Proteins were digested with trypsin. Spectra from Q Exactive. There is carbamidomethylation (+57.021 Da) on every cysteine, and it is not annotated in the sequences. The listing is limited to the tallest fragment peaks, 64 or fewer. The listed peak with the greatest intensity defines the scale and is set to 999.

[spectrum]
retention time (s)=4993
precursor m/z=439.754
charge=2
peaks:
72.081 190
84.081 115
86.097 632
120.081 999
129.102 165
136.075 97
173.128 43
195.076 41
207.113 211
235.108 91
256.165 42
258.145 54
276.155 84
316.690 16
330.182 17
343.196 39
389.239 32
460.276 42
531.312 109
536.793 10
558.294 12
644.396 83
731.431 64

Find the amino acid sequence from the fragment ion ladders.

Neutral mass 877.493 Da (precursor m/z 439.754, 2+).

y ladder, read from the C-terminal end, beginning with water plus a proton (19.018):
y2 276.155: +257.137 = a gap that may be E + K, or R + T (this step gives no order)
y3 389.239: +113.084 = L/I
y4 460.276: +71.037 = A
y5 531.312: +71.036 = A
y6 644.396: +113.084 = L/I
y7 731.431: +87.035 = S
Last y ion to MH+: 147.07 = F

Reading, N- to C-terminus: FSLAAL[gap 257.137] (unresolved stretches are given as masses). Leu and Ile weigh the same, so both are written L.

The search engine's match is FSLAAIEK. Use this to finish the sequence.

The gap of 257.137 is EK, calculated 257.138.
Calculated mass 877.491 Da; observed 877.493 Da.

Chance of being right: 99%
Peak labels:
m/z 84.081: imm(K-NH3)
m/z 86.097: imm(L/I)
m/z 120.081: imm(F)
m/z 129.102: y1-H2O
m/z 207.113: a2
m/z 235.108: b2
m/z 256.165: internal LAA
m/z 258.145: y2-H2O
m/z 276.155: y2
m/z 330.182: b3-H2O
m/z 343.196: internal SLAA
m/z 389.239: y3
m/z 460.276: y4
m/z 531.312: y5
m/z 644.396: y6
m/z 731.431: y7